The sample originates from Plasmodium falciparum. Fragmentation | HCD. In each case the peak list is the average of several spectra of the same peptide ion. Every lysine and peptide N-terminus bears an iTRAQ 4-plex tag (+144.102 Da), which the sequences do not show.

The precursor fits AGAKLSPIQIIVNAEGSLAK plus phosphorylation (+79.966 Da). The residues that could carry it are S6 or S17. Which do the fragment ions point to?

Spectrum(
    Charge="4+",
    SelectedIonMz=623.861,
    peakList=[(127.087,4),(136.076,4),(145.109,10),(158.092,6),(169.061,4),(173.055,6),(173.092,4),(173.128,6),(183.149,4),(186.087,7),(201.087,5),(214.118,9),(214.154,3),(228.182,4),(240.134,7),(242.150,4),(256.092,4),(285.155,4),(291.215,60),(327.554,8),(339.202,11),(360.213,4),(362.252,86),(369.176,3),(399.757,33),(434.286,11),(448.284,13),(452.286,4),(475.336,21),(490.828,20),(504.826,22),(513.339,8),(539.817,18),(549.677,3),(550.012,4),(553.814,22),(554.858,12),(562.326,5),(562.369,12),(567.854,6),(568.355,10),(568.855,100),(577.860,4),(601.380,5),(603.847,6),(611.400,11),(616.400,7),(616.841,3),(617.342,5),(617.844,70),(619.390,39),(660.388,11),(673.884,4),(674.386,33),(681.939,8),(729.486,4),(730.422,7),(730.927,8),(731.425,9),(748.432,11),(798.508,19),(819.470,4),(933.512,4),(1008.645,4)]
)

The site of modification is S6; the peptide is AGAKLS[+79.9663]PIQIIVNAEGSLAK. The site that agrees with b9 2+ at 617.844, y5 at 619.390 and b10 2+ at 674.386 is S6 and not S17.

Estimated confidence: 99%
Annotation: tag ion 145.109; int(NA-CO) 158.092; int(AE-CO) 173.092; int(NA) 186.087; int(AE) 201.087; int(VN) 214.118; int(IQ-CO) 214.154; int(IQ) 242.150; int(VNA) 285.155; y1 291.215; int(PIQ) 339.202; y2 362.252; b6-H3PO4 2+ 399.757; b7-H3PO4 2+ 448.284; int(PIQI) 452.286; y3 475.336; b8-H3PO4 2+ 504.826; b8 2+ 553.814; y4 562.369; b9-H3PO4 2+ 568.855; y5-H2O 601.380; b4 616.400; b9 2+ 617.844; y5 619.390; b10 2+ 674.386; b11-H3PO4 2+ 681.939; b5 729.486; y6-H2O 730.422; b11 2+ 730.927; b11 2+ iso1 731.425; y6 748.432; b6-H3PO4 798.508; y7 819.470; y8 933.512; b8-H3PO4 1008.645